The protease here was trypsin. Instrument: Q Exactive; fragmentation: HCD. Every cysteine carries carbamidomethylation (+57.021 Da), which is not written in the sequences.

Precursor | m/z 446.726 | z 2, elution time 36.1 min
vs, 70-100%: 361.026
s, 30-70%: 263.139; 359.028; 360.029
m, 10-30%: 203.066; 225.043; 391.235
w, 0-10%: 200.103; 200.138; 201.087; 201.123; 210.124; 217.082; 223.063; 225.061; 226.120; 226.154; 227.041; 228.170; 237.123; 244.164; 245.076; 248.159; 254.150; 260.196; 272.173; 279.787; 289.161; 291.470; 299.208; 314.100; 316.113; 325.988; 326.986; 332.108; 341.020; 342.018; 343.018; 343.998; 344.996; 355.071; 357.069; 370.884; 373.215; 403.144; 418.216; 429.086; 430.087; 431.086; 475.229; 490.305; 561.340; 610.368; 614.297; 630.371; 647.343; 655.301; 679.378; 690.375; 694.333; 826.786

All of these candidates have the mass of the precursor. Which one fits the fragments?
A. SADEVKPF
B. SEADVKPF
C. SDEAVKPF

C, peptide SDEAVKPF. Series b and y, matched ions: 4 for A, 5 for B and 8 for C.

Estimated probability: 0.98
Peak assignments: 203.066 b2, 263.139 y2, 299.208 int AVK, 314.100 b3-H2O, 316.113 int DEA, 332.108 b3, 391.235 y3, 403.144 b4, 490.305 y4, 561.340 y5, 690.375 y6